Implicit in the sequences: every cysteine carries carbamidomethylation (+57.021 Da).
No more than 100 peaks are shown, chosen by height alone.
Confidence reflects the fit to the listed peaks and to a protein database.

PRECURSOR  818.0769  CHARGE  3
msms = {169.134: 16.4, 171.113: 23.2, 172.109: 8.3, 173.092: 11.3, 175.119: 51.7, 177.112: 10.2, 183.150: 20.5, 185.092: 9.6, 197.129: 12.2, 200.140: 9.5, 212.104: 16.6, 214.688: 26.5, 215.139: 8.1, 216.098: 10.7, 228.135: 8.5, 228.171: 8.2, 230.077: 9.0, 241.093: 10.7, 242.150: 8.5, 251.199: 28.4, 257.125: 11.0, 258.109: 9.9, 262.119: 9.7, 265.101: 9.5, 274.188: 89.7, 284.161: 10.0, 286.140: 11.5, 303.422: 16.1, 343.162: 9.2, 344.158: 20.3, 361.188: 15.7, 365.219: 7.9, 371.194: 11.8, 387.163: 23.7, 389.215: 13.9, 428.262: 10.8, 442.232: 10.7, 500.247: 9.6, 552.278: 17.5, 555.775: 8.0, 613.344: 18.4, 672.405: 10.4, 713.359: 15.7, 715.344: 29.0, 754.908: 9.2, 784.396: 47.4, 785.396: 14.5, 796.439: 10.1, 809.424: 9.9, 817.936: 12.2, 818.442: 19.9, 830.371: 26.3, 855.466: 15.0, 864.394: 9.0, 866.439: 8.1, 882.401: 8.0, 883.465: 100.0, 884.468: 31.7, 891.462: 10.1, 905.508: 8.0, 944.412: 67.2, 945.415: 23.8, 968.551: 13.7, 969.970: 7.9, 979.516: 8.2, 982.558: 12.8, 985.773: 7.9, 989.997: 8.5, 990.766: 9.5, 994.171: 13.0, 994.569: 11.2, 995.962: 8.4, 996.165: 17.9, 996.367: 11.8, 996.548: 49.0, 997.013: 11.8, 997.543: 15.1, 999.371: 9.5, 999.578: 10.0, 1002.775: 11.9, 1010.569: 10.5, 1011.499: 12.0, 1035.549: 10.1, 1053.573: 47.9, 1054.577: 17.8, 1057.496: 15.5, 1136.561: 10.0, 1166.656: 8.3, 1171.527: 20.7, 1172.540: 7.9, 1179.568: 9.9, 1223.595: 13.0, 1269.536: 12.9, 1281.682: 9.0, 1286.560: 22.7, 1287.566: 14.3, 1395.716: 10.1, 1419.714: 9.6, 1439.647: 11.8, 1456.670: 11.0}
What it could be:
1. [Carbamyl]-LLDRGDAVIGLDNLNDYYDVR | more likely than not, 75%
Measured neutral mass: 2451.209 Da
Peak assignments: b_8 (883.465), y_2 (274.188), y_7 (944.412), y_1 (175.119), b_9 (996.548), b_10 (1053.573), b_7 (784.396), b_8 isotope (884.468), y_5 (715.344), y_6 (830.371), y_7 isotope (945.415), int. AV (171.113), y_10 (1286.560), b_10 isotope (1054.577), y_4 (552.278), b_6 (713.359), y_8 (1057.496), b_9 isotope (997.543), a_8 (855.466), b_7 isotope (785.396), y_10 isotope (1287.566), y_3 (389.215), a_9 (968.551), y_10-NH3 (1269.536), y_12-NH3 (1439.647), int. DAV (286.140), y_12 (1456.670), b_8++ (442.232), b_13 (1395.716), int. NL-CO (200.140), int. LDN (343.162), b_14++ (754.908), int. DN (230.077), b_12 (1281.682), int. NL (228.135), b_11 (1166.656), b_9-NH3 (979.516), b_8-NH3 (866.439)

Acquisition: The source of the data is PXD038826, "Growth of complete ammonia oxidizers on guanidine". Sample origin: Candidatus Nitrospira inopinata. The peptides result from digestion with trypsin. Instrument and fragmentation method: Q Exactive HF, HCD.